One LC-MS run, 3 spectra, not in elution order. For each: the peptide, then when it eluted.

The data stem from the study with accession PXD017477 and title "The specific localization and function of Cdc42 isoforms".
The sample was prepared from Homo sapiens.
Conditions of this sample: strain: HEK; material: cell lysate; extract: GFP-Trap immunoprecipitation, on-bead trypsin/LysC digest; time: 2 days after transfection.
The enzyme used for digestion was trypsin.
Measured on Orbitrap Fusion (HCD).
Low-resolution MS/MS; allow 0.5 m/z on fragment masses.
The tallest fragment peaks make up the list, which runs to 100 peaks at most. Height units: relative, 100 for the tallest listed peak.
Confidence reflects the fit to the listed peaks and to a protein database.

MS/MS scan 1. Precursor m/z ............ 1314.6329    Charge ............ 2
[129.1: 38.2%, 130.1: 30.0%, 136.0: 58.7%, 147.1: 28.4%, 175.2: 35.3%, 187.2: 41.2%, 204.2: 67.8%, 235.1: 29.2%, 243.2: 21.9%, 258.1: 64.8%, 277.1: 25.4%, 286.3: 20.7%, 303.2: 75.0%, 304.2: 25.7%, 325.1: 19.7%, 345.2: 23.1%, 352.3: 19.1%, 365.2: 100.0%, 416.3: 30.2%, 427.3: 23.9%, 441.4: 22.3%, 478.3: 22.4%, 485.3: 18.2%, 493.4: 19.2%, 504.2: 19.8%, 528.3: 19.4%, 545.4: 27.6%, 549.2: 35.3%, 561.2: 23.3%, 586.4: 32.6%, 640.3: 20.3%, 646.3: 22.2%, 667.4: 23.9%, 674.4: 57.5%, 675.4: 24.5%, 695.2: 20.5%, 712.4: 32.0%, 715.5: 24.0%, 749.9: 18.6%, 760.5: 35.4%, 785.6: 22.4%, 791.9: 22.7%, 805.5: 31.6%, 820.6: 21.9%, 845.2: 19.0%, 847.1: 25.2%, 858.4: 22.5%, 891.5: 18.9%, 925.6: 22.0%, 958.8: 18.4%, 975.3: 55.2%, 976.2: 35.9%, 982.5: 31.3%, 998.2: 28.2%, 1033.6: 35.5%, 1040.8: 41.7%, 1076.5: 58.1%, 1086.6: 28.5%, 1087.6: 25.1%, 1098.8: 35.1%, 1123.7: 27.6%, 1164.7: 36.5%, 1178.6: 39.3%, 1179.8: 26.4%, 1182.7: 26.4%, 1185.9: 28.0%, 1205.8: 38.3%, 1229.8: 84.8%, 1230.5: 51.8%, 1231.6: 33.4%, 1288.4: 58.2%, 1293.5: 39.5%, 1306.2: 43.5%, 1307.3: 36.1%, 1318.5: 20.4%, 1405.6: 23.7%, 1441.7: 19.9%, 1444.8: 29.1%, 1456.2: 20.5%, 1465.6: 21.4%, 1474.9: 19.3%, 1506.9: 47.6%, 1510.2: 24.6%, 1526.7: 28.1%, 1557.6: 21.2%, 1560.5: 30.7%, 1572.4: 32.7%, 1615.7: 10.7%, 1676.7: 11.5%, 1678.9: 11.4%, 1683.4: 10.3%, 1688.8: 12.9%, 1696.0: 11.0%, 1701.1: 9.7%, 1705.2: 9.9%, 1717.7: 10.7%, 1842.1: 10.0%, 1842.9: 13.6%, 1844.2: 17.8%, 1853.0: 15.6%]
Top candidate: NSYIAYIEDHSGNGTFVNTELVGK
ID confidence: 99%
Assigned peaks:
y1-H2O 129.1
immonium Y 136.0
y1 147.1
y2-NH3 187.2
y2 204.2
y3-NH3 286.3
y3 303.2
b3 365.2
y4 416.3
b4 478.3
y5-NH3 528.3
y5 545.4
b5 549.2
y12++ 640.3
y6 646.3
b6 712.4
y7 760.5
y19++ 1040.8
y21-H2O++ 1123.7
y11 1164.7
a10 1178.6
b11 1293.5
tR = 74.2 min

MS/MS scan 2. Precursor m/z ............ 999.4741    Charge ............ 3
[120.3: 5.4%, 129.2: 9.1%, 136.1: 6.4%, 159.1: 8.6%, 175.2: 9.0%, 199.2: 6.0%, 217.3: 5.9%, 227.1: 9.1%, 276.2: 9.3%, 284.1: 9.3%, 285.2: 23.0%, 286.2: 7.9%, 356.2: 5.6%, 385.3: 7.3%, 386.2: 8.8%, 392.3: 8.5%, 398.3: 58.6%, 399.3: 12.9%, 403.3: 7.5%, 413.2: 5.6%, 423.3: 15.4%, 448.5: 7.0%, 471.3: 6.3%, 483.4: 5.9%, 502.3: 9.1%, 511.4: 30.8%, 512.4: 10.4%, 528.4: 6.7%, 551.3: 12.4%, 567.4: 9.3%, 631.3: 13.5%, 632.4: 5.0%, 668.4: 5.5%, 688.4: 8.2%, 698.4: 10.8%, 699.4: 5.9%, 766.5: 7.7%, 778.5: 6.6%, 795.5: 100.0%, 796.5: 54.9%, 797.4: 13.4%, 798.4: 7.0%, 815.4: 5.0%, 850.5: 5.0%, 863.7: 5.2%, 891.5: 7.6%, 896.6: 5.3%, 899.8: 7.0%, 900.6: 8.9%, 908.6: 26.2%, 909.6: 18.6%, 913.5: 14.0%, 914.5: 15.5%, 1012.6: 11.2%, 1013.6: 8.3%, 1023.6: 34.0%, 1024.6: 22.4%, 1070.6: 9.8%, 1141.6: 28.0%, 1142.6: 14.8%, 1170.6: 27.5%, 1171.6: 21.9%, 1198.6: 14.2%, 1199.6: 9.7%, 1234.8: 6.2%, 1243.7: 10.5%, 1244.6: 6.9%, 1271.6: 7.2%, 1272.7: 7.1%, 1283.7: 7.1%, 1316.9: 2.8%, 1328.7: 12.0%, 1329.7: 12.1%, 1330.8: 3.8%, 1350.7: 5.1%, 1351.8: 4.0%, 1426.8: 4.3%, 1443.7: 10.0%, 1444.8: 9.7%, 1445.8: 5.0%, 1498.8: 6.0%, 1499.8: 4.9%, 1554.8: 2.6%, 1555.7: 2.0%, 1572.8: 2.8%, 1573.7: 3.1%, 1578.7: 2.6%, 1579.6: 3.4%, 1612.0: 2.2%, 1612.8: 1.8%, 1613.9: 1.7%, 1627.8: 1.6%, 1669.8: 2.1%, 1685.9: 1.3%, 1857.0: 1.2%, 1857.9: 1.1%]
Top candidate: FHLLPGTM(ox)VEGPEEDGTFDLPFQFTR
ID confidence: 99%
Assigned peaks:
y1 175.2
y2 276.2
b2 285.2
b3 398.3
b3 isotope 399.3
y3 423.3
a4 483.4
b4 511.4
b4 isotope 512.4
y4 551.3
y5 698.4
y5 isotope 699.4
b7 766.5
y6 795.5
y6 isotope 796.5
b16++ 863.7
y7 908.6
y7 isotope 909.6
b8 913.5
b9 1012.6
b9 isotope 1013.6
y8 1023.6
y8 isotope 1024.6
b10 1141.6
b10 isotope 1142.6
y9 1170.6
y9 isotope 1171.6
b11 1198.6
b11 isotope 1199.6
y22-H2O++ 1234.8
y22++ 1243.7
y10 1271.6
y10 isotope 1272.7
y11 1328.7
y11 isotope 1329.7
y12 1443.7
y12 isotope 1444.8
y13-H2O 1554.8
y13-H2O isotope 1555.7
y13 1572.8
y13 isotope 1573.7
tR = 103.9 min

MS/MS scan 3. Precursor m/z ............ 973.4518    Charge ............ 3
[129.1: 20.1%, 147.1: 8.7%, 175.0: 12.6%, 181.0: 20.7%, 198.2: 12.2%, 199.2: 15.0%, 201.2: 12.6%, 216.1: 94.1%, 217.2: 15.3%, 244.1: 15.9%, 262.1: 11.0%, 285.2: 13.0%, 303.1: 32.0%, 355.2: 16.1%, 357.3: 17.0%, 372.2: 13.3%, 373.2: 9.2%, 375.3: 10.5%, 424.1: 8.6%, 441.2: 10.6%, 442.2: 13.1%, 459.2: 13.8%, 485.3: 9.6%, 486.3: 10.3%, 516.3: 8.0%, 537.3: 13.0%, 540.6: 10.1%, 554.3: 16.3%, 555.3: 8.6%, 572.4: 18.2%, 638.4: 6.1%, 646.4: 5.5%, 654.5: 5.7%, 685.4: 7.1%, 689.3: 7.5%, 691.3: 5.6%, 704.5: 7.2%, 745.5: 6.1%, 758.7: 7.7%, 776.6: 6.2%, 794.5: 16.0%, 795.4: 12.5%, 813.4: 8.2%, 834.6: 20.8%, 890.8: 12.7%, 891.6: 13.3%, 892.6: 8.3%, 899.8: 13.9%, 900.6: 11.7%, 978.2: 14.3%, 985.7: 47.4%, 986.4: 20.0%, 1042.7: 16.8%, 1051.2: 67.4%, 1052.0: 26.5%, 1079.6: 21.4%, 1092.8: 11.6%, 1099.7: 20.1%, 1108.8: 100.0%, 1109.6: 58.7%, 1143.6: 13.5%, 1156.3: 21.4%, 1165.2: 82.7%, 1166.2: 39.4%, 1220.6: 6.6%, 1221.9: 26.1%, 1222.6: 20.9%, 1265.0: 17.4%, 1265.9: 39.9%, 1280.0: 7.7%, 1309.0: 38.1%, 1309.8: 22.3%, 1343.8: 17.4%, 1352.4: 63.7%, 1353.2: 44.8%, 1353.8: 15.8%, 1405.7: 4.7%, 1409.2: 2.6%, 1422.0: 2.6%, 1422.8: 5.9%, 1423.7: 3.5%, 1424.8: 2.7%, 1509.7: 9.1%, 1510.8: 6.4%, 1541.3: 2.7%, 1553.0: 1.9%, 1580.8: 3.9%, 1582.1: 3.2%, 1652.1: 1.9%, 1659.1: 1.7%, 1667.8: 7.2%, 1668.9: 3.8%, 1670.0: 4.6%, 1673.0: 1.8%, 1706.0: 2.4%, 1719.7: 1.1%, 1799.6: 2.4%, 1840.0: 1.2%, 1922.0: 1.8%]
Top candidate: SQSSSLLDMGNMSASDLDVADRTKFDK
ID confidence: 99%
Assigned peaks:
y1-H2O 129.1
y1 147.1
b2-H2O 198.2
b2-NH3 199.2
b2 216.1
y2-H2O 244.1
y2 262.1
b3-H2O 285.2
b3 303.1
b4-H2O 372.2
b5-H2O 459.2
y4 537.3
y9++ 540.6
b6-H2O 572.4
y5 638.4
y11++ 654.5
b7-H2O 685.4
y6-H2O 776.6
y6 794.5
y15++ 834.6
y16++ 899.8
y18++ 985.7
y19++ 1051.2
y9 1079.6
y20-H2O++ 1099.7
y20++ 1108.8
y21++ 1165.2
y22++ 1221.9
y23++ 1265.0
y24++ 1309.0
y25++ 1352.4
y12-NH3 1405.7
y12 1422.8
y12 isotope 1423.7
y13 1509.7
y13 isotope 1510.8
y14 1580.8
y15 1667.8
y15 isotope 1668.9
tR = 67.3 min